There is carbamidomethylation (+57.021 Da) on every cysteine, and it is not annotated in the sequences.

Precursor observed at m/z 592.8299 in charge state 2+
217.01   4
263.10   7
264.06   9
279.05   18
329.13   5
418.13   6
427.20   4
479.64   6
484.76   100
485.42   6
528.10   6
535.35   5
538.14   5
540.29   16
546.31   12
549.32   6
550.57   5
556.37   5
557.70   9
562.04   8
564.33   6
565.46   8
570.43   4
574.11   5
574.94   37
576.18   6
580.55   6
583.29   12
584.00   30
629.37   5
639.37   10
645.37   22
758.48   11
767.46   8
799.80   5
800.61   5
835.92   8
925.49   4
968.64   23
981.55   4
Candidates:
* TDPLLVQVDGK: 99%
Calculated mass: 1183.6449 Da
Error: +0.3 ppm
Bonds covered: 6 of 10
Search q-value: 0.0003
From protein: Glyoxylase-like metal-dependent hydrolase (Beta-lactamase superfamily II) (HNR31_000605, A0A7V9Z4K3)
Taxon: Thermaerobacillus caldiproteolyticus
Order not shown by the fragments: T1-D2, P3-L4, V8-D9, G10-K11
Peaks accounted for:
217.01   4 [b2]
263.10   7 [?]
264.06   9 [?]
279.05   18 [?]
329.13   5 [?]
418.13   6 [y4]
427.20   4 [b4]
479.64   6 [?]
484.76   100 [y9 2+]
485.42   6 [?]
528.10   6 [?]
535.35   5 [?]
538.14   5 [?]
540.29   16 [b5]
546.31   12 [y5]
549.32   6 [?]
550.57   5 [?]
556.37   5 [?]
557.70   9 [?]
562.04   8 [?]
564.33   6 [?]
565.46   8 [?]
570.43   4 [?]
574.11   5 [?]
574.94   37 [?]
576.18   6 [?]
580.55   6 [?]
583.29   12 [?]
584.00   30 [precursor-H2O 2+]
629.37   5 [?]
639.37   10 [b6]
645.37   22 [y6]
758.48   11 [y7]
767.46   8 [b7]
799.80   5 [?]
800.61   5 [?]
835.92   8 [?]
925.49   4 [?]
968.64   23 [y9]
981.55   4 [b9]

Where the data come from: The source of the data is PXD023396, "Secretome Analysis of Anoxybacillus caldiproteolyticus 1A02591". Sample origin: Thermaerobacillus caldiproteolyticus. The sample: strain: 1A02591; material: culture supernatant (secretome); medium: casein medium (0.3% casein, 0.2% yeast extract, artificial seawater, pH 7.5); time: 12 h growth at 55°C; extract: TCA/acetone precipitated proteins, trypsin digest; genome: JAEILW000000000. Enzyme: trypsin. These are CID spectra acquired on LTQ Orbitrap Elite. MS2 resolution: low (0.5 m/z tolerance).